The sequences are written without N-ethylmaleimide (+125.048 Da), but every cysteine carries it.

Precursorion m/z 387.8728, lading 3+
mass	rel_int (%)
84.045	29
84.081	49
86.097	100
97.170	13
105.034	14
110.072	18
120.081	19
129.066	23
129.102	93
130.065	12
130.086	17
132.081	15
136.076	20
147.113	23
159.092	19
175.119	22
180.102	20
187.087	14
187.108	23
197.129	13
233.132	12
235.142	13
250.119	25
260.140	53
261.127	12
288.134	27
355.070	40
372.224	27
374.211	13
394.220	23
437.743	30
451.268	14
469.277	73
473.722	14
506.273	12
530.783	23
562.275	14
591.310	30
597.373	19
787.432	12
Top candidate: TWNYKPPGAK, probability 99%
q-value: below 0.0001; Order not shown by the fragments: N3-Y4, P7-A9
Peak labels: imm(K-NH3) at 84.081 | y1-H2O at 129.102 | y1-NH3 at 130.086 | imm(Y) at 136.076 | y1 at 147.113 | imm(W) at 159.092 | y5(2+) at 235.142 | a2 at 260.140 | b2 at 288.134 | y4 at 372.224 | y8(2+) at 437.743 | y5 at 469.277 | y9(2+) at 530.783 | y6 at 597.373

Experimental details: Organism(s): Drosophila melanogaster. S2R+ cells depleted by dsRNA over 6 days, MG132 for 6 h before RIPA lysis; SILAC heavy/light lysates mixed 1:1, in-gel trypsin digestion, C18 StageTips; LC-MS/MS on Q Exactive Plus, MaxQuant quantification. Sample details: strain: S2R+; material: cells; genotype: control knockdown (lacZ dsRNA). Protease used: trypsin. Recorded with HCD fragmentation (instrument: Q Exactive Plus).